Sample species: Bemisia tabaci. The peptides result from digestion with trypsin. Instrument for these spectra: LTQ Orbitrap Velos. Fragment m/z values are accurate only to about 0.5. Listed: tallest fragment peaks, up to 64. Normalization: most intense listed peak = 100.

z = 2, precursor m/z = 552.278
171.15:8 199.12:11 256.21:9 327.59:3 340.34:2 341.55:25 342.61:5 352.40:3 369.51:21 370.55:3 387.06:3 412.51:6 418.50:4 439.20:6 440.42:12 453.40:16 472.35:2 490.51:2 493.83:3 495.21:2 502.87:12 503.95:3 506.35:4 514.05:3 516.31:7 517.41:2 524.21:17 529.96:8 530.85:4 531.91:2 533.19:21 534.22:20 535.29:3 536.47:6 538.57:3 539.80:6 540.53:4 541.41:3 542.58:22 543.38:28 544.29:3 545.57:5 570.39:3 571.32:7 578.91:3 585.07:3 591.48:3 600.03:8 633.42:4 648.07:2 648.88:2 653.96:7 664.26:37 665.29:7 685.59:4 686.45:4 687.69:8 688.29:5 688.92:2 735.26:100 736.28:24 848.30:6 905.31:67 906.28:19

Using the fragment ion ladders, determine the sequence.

For precursor m/z 552.278 and charge 2+: neutral mass 1102.541 Da.

The y series is read from the C-terminus and starts from water plus a proton (19.018):
y? 533.19: +514.17 = a stretch of undetermined residues
y? 664.26: +131.07 = M
y? 735.26: +71.00 = A
y? 848.30: +113.04 = L/I
y? 905.31: +57.01 = G
From the last y ion to the whole peptide (MH+): 198.24 = a gap, perhaps P + T, or V + V

b series, read from the N-terminus, beginning at a proton (1.007):
b2 199.12: +198.11 = a gap, perhaps P + T, or V + V
b3 256.21: +57.09 = G
b5 440.42: +184.21 = a gap, perhaps A + L/I, or P + S
b6 571.32: +130.90 = M
From the last b ion to the whole peptide (MH+ - H2O): 514.22 = a stretch of undetermined residues

Partial sequence: [gap 198.11]GLAM[gap 514.17]. L = Leu or Ile.

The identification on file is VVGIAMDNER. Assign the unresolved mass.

198.11 Da is VV, whose residues add up to 198.137.
514.17 Da is DNER, whose residues add up to 514.214.
Whole peptide: calculated 1102.544 Da, measured 1102.541.

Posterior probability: 0.99
Fragment annotation:
171.15,a2
199.12,b2
256.21,b3
440.42,b5
453.40,y8 2+
502.87,y9 2+
533.19,y4
543.38,prec-H2O 2+
571.32,b6
664.26,y5
665.29,y5 M+1
735.26,y6
736.28,y6 M+1
848.30,y7
905.31,y8
906.28,y8 M+1